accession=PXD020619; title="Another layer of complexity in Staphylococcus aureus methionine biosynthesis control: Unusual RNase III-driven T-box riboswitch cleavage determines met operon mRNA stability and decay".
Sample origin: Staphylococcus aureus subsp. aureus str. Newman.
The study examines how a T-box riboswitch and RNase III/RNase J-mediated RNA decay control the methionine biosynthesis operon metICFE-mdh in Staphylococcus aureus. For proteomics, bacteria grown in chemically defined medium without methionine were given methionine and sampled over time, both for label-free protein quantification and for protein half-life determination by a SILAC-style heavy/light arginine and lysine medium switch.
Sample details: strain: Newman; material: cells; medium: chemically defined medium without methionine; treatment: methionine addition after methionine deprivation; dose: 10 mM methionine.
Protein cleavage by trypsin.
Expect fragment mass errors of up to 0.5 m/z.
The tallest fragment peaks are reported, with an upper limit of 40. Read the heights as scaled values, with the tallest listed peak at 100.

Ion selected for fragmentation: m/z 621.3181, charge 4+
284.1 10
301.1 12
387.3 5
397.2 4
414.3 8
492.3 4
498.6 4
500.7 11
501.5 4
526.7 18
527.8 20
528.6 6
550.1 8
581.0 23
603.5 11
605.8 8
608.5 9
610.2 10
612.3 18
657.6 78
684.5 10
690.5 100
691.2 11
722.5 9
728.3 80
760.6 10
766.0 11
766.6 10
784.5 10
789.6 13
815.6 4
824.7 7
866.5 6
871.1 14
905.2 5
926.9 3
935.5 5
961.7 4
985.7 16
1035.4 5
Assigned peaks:
690.5 → y18^3
728.3 → y19^3
657.6 → b11^2 or y17^3
581.0 → y15^3
527.8 → y9^2
526.7 → y14^3
985.7 → y17^2
871.1 → y15^2
789.6 → y14^2
301.1 → b2
284.1 → b2-17
414.3 → b3
387.3 → y6^2
492.3 → y8^2
397.2 → b3-17
Potential peptides:
#1 WNIVTQYGTHIDAPIHFVENK - 0.99
PTMs: none | Elemental formula: C115H168N30O32 | Theoretical neutral mass: 2481.2441 Da | Precursor mass error: -0.3 ppm | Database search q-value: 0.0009 | Protein: Uncharacterized protein (NWMN_0347, A0A0H3K6W6) | Species: Staphylococcus aureus | Order not fixed by the main ion series: W1-N2, T5-Q6, G8-D12, P14-I15, H16-K21